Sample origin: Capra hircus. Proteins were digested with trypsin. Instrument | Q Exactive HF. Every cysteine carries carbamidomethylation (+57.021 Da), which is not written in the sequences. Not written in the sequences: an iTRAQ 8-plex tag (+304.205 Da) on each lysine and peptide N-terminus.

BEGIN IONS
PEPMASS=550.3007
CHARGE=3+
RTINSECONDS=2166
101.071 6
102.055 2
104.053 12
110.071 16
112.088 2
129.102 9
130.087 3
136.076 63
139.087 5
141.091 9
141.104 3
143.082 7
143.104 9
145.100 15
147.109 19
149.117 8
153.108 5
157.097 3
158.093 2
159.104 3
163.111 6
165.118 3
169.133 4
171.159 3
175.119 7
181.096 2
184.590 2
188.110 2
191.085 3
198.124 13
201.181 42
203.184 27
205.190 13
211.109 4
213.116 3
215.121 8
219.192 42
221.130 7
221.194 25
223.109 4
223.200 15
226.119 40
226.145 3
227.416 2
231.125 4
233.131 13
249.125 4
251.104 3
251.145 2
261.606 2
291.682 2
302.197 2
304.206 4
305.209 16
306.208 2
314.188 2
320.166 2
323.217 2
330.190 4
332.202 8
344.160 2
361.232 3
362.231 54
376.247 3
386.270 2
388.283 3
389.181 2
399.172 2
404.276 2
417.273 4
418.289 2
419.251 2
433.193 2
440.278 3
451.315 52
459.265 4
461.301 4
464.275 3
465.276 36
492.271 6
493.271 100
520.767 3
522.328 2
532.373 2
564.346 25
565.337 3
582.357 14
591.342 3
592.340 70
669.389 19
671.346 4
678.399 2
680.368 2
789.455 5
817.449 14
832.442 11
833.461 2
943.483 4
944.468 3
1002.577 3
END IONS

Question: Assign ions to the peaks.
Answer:
ion	m/z
y_1 +K	451.32
y_2 +M	582.36
y_2++	291.68
y_3 +S	669.39
y_4 +Y	832.44
b_1 +G	362.23
b_2 +M	493.27
b_3 +V	592.34
b_5 +PQ	817.45
y_2-NH3	565.34
y_5-NH3	943.48
y_6-NH3++	520.77
a_2	465.28
a_3	564.35
a_5	789.46
int(PQ-CO)	198.12
int(PQ)	226.12
int(PQY)	389.18
immonium Q	101.07
immonium M	104.05
immonium Y	136.08
cleaved tag	305.21

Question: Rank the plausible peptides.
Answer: GMVPQYSMK, probability 99%